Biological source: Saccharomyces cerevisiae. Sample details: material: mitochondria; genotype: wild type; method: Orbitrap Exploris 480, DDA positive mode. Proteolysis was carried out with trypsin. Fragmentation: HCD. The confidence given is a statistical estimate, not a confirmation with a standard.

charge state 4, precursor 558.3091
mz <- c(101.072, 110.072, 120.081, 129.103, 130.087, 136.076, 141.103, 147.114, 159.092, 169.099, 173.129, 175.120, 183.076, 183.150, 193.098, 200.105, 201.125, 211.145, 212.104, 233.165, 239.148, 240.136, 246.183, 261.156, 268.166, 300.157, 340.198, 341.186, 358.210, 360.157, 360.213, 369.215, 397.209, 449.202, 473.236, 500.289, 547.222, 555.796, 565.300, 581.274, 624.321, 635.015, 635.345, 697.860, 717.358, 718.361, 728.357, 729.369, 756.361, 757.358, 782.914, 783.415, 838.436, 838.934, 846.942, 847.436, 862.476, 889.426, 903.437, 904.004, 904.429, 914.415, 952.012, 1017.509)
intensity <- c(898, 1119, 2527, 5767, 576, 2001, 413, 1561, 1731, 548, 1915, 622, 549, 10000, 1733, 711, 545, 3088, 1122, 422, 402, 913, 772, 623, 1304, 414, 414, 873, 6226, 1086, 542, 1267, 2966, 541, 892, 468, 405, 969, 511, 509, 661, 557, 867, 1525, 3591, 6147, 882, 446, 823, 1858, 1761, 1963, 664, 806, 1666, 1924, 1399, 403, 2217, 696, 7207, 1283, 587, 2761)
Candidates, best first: {"AQKPLQGIFHNAVFNSFRR": "strong, 90%"}
Mods: none | Molecular formula: C102H156N32O25 | Calculated mass: 2229.1919 Da | Share of listed intensity explained: 20% | Backbone bonds with an ion: 8 of 18 | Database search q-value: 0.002 | Protein match: Cytochrome b-c1 complex subunit 8, mitochondrial (QCR8, P08525) | Location: 33-51 | Observed mass: 2229.207 Da | Residues whose order the peaks leave open: A1-Q2, P4-L5, G7-I8, N11-R18
Peak assignments: y1+ 175.120, y9++ 555.796, y10++ 624.321, y11++ 697.860, y13++ 782.914, y14++ 846.942, y16++ 952.012, y16+++ 635.015, b2+ 200.105, y14-NH3++ 838.436, b2-NH3+ 183.076, b5-NH3++ 261.156, immonium Q 101.072, immonium H 110.072, immonium F 120.081, y16+++ isotope 635.345, y13++ isotope 783.415, y14-NH3++ isotope 838.934, y14++ isotope 847.436